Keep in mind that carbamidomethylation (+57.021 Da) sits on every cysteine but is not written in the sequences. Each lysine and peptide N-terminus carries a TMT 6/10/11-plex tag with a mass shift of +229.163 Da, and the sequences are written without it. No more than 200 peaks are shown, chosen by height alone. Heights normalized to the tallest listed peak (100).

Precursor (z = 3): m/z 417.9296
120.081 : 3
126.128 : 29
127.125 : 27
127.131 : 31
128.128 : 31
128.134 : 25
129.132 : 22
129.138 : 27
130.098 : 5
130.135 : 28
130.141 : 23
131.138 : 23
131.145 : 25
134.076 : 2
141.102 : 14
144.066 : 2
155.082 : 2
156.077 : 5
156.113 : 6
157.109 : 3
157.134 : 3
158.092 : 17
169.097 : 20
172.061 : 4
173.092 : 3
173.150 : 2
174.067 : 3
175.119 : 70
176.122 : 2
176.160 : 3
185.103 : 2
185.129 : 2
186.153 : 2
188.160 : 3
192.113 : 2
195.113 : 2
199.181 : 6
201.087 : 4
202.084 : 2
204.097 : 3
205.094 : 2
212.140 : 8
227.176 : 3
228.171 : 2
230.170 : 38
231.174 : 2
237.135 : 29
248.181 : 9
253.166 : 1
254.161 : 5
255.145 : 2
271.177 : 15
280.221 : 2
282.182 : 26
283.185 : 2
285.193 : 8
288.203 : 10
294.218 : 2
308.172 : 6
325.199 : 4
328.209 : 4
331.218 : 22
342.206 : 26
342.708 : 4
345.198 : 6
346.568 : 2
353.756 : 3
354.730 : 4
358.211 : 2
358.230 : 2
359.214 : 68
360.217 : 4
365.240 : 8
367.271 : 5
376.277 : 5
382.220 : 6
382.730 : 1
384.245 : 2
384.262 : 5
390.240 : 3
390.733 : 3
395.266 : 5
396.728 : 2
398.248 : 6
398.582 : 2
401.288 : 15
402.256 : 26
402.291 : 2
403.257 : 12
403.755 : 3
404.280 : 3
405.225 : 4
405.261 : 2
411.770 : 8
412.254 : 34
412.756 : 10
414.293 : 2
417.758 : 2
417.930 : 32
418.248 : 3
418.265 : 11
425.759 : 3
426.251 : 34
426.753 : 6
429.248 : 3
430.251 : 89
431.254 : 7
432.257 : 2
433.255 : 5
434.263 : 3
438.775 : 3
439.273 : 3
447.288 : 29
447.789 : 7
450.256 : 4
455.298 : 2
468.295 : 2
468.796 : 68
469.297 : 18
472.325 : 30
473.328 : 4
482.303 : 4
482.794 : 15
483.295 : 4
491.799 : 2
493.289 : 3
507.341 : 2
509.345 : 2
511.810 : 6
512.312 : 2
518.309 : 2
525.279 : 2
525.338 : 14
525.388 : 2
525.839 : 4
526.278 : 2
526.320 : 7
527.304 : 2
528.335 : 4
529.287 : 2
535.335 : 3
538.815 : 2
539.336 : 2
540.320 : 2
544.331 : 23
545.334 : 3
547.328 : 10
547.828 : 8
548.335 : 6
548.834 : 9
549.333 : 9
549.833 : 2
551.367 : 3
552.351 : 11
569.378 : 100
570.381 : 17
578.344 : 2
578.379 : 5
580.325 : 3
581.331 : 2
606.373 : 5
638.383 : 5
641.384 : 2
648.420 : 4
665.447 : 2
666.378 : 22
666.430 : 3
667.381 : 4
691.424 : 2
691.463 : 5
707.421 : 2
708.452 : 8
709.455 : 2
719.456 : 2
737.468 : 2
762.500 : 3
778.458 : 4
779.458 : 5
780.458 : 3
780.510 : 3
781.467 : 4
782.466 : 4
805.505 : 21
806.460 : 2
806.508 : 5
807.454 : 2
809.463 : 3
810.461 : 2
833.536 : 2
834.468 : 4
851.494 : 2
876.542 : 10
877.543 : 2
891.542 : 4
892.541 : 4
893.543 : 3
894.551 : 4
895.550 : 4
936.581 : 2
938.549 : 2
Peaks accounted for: 175.119: y_1 | 288.203: y_2 | 401.288: y_3 | 472.325: y_4 | 569.378: y_5 | 285.193: y_5++ | 411.770: y_7++ | 447.288: y_8++ | 359.214: b_1 | 430.251: b_2 | 527.304: b_3 | 342.206: b_4++ | 390.733: b_5++ | 851.494: b_6 | 426.251: b_6++ | 482.794: b_7++ | 539.336: b_8++ | 157.109: y_1-H2O | 158.092: y_1-NH3 | 271.177: y_2-NH3 | 384.262: y_3-NH3 | 455.298: y_4-NH3 | 552.351: y_5-NH3 | 708.452: y_6-NH3 | 354.730: y_6-NH3++ | 805.505: y_7-NH3 | 876.542: y_8-NH3 | 438.775: y_8-NH3++ | 666.378: b_4-NH3 | 382.220: b_5-NH3++ | 834.468: b_6-NH3 | 331.218: a_1 | 402.256: a_2 | 412.254: p-NH3+++ | 417.930: p+++ | 141.102: AP-CO internal | 157.134: AL-CO internal | 169.097: AP internal | 185.129: AL internal | 199.181: LL-CO internal | 227.176: LL internal | 254.161: PR internal | 282.182: PAL internal | 325.199: APR internal | 395.266: PALL internal | 535.335: PRPAL internal | 648.420: PRPALL internal | 230.170: intact tag | 126.128: reporter ion | 127.125: reporter ion | 127.131: reporter ion | 128.128: reporter ion | 128.134: reporter ion | 129.132: reporter ion | 129.138: reporter ion | 130.135: reporter ion | 130.141: reporter ion | 131.138: reporter ion | 131.145: reporter ion | 176.122: y_1 isotope | 231.174: intact tag isotope | 283.185: PAL internal isotope | 342.708: b_4++ isotope | 360.217: b_1 isotope | 402.291: y_3 isotope | 403.257: a_2 isotope | 418.265: p+++ isotope | 426.753: b_6++ isotope | 431.254: b_2 isotope | 432.257: b_2 2nd isotope | 439.273: y_8-NH3++ isotope | 447.789: y_8++ isotope | 473.328: y_4 isotope | 483.295: b_7++ isotope | 570.381: y_5 isotope | 667.381: b_4-NH3 isotope | 709.455: y_6-NH3 isotope | 806.508: y_7-NH3 isotope | 877.543: y_8-NH3 isotope
Proposed sequence: EAPRPALLR (confident, 99%)
PTMs: only the fixed ones; Molecular formula: C53[13C]4H99N16[15N]O14; Monoisotopic mass: 1250.7662 Da; Precursor mass error: +0.6 ppm; Bonds covered: 8 of 8; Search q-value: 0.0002

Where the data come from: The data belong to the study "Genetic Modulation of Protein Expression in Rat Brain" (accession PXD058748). Organism(s): Rattus norvegicus. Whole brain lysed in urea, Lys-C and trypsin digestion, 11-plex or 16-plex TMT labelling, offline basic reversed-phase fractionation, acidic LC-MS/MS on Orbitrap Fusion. Sample conditions: material: whole brain. Digest: trypsin. Recorded with HCD fragmentation (instrument: Orbitrap Fusion).